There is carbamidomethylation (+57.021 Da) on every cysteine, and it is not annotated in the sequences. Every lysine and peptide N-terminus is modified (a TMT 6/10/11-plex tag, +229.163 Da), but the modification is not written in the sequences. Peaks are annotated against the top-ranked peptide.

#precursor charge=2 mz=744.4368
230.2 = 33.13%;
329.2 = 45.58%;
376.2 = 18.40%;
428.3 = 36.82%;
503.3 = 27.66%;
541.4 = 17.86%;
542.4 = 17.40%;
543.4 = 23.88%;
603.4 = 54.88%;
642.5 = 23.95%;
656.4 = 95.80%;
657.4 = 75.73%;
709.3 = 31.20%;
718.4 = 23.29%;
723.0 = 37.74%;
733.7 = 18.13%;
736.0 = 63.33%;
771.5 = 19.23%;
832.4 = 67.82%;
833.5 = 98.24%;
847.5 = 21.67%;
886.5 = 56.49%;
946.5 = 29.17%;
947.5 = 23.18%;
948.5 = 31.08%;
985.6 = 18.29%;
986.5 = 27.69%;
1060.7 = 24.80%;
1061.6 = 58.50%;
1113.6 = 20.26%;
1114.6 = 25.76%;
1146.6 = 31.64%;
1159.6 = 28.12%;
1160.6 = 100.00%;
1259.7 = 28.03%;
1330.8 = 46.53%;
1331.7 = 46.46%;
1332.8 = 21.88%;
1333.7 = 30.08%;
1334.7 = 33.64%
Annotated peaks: 503.3 -> y4+, 832.4 -> y7+, 947.5 -> y8+, 1060.7 -> y9+, 1159.6 -> y10+, 329.2 -> b1+, 428.3 -> b2+, 541.4 -> b3+, 656.4 -> b4+, 985.6 -> b7+, 1113.6 -> b8+
Ranking:
1) VVLDVTEQISR | almost certain
Chemical formula: C62[13C]4H115N16[15N]O21 | Bond coverage: 6 of 10 | Species: Homo sapiens | Residues whose order the peaks leave open: V5-E7, I9-R11

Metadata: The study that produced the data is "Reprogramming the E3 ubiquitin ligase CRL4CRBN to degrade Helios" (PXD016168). The biological source of the sample is Homo sapiens. Conditions of this sample: run type: fraction series; strain: Jurkat; material: cells; health: T-cell acute lymphoblastic leukemia cell line; time: 4 hours; tmt channels: vehicle (DMSO) x3, ALV1 1 µM, ALV2 1 µM; fraction: 1. Peptides were produced with trypsin as the protease. Fragment spectra were generated by CID and measured on Orbitrap Fusion Lumos. Fragment tolerance: 0.5 m/z.